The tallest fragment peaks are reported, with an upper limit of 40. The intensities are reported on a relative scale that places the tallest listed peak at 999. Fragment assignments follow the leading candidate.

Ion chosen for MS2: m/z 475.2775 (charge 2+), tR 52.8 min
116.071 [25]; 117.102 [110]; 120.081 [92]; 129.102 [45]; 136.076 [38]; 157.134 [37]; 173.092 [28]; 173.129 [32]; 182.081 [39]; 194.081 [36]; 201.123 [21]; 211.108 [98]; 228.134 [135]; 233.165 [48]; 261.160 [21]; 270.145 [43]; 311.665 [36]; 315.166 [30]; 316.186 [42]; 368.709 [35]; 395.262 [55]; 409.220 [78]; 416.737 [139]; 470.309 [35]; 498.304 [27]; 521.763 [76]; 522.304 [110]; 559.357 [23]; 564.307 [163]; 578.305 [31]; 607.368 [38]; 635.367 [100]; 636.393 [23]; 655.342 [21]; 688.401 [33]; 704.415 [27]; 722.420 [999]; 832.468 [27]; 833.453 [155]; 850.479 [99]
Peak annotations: 182.081 -> y1 | 409.220 -> y3 | 522.304 -> y4 | 722.420 -> y6 | 850.479 -> y7 | 228.134 -> b2 | 315.166 -> b3 | 704.415 -> y6-H2O | 832.468 -> y7-H2O | 833.453 -> y7-NH3 | 416.737 -> y7-H2O++ | 211.108 -> b2-NH3 | 173.129 -> internal-SL-CO | 201.123 -> internal-SL | 470.309 -> internal-SLIR | 136.076 -> Y immonium
Best match: VQSLIRAY
Confidence: secure
Molecular formula: C43H72N12O12 | Mass error: +1.2 ppm | Matched intensity: 63% | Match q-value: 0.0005 | Neutral mass: 948.540 Da | Residues whose order the peaks leave open: R6-A7

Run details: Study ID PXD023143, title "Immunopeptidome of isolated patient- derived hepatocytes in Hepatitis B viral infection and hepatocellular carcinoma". This sample is of Homo sapiens origin. HLA-I immunoprecipitation from isolated hepatocytes; peptides eluted with 0.15% TFA, 10 kDa filtered, C18/HLB desalted; nanoLC (50 cm C18, 2 h gradient) on Orbitrap Fusion Lumos, positive mode, DDA with HCD fragmentation. The sample: extract: HLA-I bound peptides (immunoprecipitation). Enzyme field: none; sample not digested. Instrument: Orbitrap Fusion Lumos, HCD.